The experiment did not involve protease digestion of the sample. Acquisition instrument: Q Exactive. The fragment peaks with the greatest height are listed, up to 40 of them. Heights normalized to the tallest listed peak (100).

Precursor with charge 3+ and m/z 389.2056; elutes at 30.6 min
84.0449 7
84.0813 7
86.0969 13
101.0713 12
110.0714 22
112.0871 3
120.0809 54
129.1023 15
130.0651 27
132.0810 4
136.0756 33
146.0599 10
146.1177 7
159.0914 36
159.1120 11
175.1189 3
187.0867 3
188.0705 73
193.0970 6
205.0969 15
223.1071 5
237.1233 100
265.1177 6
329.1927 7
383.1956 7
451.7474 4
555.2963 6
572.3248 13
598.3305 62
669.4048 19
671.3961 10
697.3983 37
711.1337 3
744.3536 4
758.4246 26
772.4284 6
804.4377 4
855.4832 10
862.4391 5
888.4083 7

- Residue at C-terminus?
  Tryptophan, written W.

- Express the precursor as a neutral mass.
  Mass (neutral) 1164.595 Da, computed as (m/z − 1.00728) × 3.

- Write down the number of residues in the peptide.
  A total of 9 residues.

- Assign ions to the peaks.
  y1 = 205.0969; y6 = 804.4377; b2 = 265.1177; b7 = 862.4391; y1-H2O = 187.0867; a2 = 237.1233; prec-H2O+++ = 383.1956; int PKRTD = 598.3305; int PKRTDV = 697.3983; imm K-NH3 = 84.0813; imm R-NH3 = 112.0871; imm Y = 136.0756; imm W = 159.0914

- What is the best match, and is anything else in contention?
  1. TYPKRTDVW | 0.98